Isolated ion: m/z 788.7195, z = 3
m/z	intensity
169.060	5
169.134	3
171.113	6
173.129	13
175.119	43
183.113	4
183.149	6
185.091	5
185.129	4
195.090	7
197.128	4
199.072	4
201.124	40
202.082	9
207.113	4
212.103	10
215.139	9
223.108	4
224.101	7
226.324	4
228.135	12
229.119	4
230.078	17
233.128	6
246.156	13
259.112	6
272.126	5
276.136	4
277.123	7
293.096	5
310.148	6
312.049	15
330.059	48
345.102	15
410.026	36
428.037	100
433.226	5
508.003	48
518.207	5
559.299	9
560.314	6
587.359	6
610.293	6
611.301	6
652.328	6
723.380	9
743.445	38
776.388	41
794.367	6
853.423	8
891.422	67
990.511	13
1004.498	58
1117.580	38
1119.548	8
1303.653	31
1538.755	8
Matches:
- AANDDLLNSFWLLDSEKGEAR - fairly confident
Formula: C103H158N28O36 | Bonds covered: 8 of 20 | Order not shown by the fragments: A1-F10, S15-E16, K17-E19
Fragment ions:
| m/z | ion |
|---|---|
| 175.119 | y1 |
| 246.156 | y2 |
| 345.102 | NDD internal |
| 559.299 | y10++ |
| 560.314 | y5 |
| 652.328 | y11++ |
| 776.388 | y7 |
| 891.422 | y8 |
| 1004.498 | y9 |
| 1117.580 | y10 |
| 1303.653 | y11 |

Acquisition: Digestion protease: trypsin.